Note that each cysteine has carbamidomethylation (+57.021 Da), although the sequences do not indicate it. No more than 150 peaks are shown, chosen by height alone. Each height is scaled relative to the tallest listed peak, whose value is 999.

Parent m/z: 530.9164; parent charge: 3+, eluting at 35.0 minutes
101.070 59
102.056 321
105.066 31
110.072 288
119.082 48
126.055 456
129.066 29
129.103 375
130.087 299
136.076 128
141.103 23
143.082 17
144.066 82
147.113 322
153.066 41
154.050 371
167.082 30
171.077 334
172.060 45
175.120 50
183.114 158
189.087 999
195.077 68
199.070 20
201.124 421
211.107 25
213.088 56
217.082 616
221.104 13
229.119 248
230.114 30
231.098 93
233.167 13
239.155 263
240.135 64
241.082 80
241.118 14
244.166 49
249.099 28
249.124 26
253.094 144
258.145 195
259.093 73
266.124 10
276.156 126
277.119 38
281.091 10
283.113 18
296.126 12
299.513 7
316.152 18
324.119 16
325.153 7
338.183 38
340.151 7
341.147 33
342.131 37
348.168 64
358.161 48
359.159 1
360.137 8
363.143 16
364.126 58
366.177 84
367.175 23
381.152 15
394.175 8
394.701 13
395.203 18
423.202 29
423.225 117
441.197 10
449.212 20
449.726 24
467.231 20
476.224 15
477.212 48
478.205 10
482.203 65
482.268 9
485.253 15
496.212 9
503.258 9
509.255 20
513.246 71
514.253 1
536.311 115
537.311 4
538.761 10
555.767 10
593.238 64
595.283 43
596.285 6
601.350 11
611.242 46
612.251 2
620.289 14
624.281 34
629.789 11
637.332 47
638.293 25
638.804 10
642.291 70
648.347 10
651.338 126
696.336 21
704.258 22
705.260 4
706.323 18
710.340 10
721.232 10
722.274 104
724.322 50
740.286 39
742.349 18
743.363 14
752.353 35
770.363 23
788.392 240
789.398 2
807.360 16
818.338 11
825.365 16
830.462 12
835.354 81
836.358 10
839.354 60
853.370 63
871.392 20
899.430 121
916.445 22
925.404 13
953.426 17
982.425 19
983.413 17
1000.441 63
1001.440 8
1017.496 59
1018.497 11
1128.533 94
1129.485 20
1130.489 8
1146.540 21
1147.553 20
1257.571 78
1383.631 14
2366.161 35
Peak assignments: 101.070 Q immonium, 102.056 E immonium, 110.072 H immonium, 129.103 y1-H2O, 130.087 y1-NH3, 147.113 y1, 189.087 a2, 199.070 b2-H2O, 217.082 b2, 258.145 y2-H2O, 276.156 y2, 316.152 b3, 340.151 internal EVE-H2O, 341.147 internal ETQ-H2O, 358.161 internal EVE, 359.159 internal ETQ, 366.177 internal HDL, 367.175 internal TQH, 381.152 internal QHD, 394.701 y6^2, 423.225 y3, 449.726 y7-H2O^2, 482.203 internal TQHD, 509.255 y8^2, 513.246 internal HDLF, 514.253 internal HDLF+i, 536.311 y4, 537.311 y4+i, 629.789 y10-NH3^2, 638.293 y10^2, 651.338 y5, 752.353 y12^2, 788.392 y6, 789.398 y6+i, 899.430 y7-NH3, 916.445 y7, 1017.496 y8, 1018.497 y8+i, 1128.533 y9-H2O, 1146.540 y9, 1147.553 y9+i, 1257.571 y10-H2O
First choice: SEVEETQHDLFEK
P(correct): 0.99
Could also be: none found
Formula: C68H103N17O27
Error: +4.0 ppm
Explained intensity: 49%
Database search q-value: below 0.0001
Protein: Uncharacterized protein (HMPREF9195_00429, A0AA87NTM1)
Location: 754-766
Residues whose order the peaks leave open: none

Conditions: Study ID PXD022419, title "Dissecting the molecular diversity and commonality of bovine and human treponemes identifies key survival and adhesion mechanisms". Recorded for this sample: material: cell pellet. The peptides come from proteins digested with trypsin. Spectrometer: Q Exactive.